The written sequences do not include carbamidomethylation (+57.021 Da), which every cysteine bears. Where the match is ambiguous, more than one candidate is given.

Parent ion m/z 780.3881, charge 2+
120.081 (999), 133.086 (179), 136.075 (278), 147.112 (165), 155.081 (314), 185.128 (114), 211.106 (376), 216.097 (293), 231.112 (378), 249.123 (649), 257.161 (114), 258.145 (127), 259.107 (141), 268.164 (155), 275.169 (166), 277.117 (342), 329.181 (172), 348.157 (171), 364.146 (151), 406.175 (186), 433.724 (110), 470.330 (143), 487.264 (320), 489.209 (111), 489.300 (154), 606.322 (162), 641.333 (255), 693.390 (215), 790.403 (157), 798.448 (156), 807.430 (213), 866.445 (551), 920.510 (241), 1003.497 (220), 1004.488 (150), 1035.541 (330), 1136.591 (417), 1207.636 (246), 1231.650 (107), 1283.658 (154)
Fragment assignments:
147.112 y1
275.169 y2
489.300 y4
693.390 y6
807.430 y7
920.510 y8
1035.541 y9
1136.591 y10
1283.658 y11
277.117 b2
257.161 y2-H2O
258.145 y2-NH3
790.403 y7-NH3
259.107 b2-H2O
406.175 b3-H2O
249.123 a2
364.146 FTD internal
120.081 immonium F
Suggested sequence: EFFTDLNGFTIQK
Confidence: 0.99
Modified residues: none; Theoretical neutral mass: 1558.7668 Da; Error: -3.3 ppm; Share of listed intensity explained: 50%; From protein: Alpha-mannosidase (LOC116299384, A0A6P8I7D4); Residues the ladder does not order: E1-F2, G8-F9, T10-I11

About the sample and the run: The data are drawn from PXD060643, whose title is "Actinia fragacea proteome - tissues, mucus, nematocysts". Taxonomy: Actinia fragacea. Sample details: material: nematocysts; extract: SDT buffer protein extract, trypsin digest. The proteins had been digested by trypsin. Instrument of acquisition: Q Exactive HF.